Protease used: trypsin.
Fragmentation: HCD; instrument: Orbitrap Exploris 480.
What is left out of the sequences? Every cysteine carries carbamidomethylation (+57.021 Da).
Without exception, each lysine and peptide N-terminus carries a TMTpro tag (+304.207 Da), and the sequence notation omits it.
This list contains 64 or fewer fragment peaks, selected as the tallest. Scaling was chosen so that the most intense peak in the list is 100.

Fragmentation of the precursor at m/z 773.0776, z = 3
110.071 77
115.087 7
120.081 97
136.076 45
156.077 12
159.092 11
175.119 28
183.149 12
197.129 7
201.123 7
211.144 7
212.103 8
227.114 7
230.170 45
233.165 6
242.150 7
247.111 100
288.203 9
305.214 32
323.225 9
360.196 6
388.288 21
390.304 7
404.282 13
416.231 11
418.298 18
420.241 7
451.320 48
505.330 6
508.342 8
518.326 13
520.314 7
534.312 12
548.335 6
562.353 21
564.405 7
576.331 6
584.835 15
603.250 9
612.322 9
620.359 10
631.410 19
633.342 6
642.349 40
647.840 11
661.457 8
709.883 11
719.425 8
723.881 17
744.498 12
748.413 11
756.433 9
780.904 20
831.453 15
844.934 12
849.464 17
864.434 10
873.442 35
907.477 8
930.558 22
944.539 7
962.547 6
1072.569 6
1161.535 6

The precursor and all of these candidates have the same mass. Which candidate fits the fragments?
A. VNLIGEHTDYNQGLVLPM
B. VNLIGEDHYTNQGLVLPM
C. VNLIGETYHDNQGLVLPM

Answer: A
Matched b and y ions stand at 14 for A, 11 for B and 11 for C.

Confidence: confident, 99%
Fragment assignments: y2 at 247.111, y3 at 360.196, b1 at 404.282, b2 at 518.326, b3 at 631.410, b4 at 744.498, b6 at 930.558, b7++ at 534.312, b8++ at 584.835, b9++ at 642.349, b10++ at 723.881, b11++ at 780.904, b12++ at 844.934, b13++ at 873.442, b9-H2O++ at 633.342, b13-H2O++ at 864.434, int LP-CO at 183.149, int LP at 211.144, imm. H at 110.071, imm. Y at 136.076, tag ion at 305.214